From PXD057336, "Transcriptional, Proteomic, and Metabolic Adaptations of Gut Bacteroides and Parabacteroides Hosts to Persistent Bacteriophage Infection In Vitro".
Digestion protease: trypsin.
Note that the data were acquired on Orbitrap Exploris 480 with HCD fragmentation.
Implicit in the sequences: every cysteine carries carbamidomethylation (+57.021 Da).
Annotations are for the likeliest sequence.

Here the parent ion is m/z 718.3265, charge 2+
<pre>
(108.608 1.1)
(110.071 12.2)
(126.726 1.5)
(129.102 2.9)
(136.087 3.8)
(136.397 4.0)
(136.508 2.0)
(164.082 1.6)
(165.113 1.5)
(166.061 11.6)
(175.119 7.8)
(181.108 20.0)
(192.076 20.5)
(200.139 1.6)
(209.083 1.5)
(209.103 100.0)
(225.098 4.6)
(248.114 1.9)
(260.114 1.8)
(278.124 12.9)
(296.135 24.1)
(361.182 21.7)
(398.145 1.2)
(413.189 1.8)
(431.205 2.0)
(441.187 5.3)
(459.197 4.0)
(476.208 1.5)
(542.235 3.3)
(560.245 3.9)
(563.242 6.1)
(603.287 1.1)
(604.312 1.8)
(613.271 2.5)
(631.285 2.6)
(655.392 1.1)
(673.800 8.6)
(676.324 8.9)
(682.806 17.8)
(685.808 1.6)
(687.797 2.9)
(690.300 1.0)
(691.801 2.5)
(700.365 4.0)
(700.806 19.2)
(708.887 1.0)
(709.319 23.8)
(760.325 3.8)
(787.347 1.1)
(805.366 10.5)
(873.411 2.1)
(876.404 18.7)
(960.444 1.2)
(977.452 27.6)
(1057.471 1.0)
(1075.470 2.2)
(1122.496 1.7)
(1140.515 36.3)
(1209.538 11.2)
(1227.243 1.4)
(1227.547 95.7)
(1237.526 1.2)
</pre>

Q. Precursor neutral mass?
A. M = (m/z − 1.00728) × 2 = 1434.638 Da.

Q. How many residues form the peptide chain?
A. Peptide length = 13 residues.

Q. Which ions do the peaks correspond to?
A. 175.119 (y1), 361.182 (y3), 476.208 (y4), 563.242 (y5), 676.324 (y6), 805.366 (y7), 876.404 (y8), 977.452 (y9), 1140.515 (y10), 1227.547 (y11), 682.806 (y12^2), 209.103 (b2), 296.135 (b3), 459.197 (b4), 560.245 (b5), 631.285 (b6), 760.325 (b7), 873.411 (b8), 960.444 (b9), 1075.470 (b10), 1122.496 (y10-18), 1209.538 (y11-18), 673.800 (y12-18^2), 278.124 (b3-18), 441.187 (b4-18), 542.235 (b5-18), 613.271 (b6-18), 181.108 (a2), 431.205 (a4), 603.287 (a6), 709.319 (prec-18^2), 225.098 (int. HS), 110.071 (immonium H)

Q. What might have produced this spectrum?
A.
1. AHSYTAELSDGER (firm, 99%)

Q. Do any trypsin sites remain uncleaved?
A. None present.